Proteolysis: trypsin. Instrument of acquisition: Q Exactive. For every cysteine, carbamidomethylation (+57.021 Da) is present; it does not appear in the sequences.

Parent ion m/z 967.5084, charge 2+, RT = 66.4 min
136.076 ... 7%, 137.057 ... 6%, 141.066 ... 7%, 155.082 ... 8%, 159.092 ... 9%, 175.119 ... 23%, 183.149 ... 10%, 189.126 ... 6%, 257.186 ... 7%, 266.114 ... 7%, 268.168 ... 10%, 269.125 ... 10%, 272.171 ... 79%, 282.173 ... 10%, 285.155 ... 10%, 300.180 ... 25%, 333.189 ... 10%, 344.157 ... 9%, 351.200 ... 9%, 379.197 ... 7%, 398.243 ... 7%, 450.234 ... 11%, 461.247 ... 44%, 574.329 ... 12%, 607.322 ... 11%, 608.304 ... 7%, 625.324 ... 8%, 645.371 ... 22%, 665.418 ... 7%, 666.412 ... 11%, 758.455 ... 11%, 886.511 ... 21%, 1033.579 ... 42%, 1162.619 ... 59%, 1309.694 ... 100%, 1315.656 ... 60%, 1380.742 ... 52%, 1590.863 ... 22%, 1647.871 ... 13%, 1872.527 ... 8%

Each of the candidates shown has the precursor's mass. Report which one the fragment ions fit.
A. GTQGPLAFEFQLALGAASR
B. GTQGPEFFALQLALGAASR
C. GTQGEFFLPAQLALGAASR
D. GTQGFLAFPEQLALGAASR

A. Compare the matched b and y ions: 15 for A, 10 for B, 10 for C and 10 for D.

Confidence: 0.99
Fragment annotation:
175.12	y1
333.19	y3
461.25	y5
574.33	y6
645.37	y7
758.46	y8
886.51	y9
1033.58	y10
1162.62	y11
1309.69	y12
1380.74	y13
1590.86	y15
1647.87	y16
344.16	b4
625.32	b7
141.07	b2-H2O
269.13	b3-H2O
607.32	b7-H2O
608.30	b7-NH3
155.08	internal-GP
268.17	internal-GPL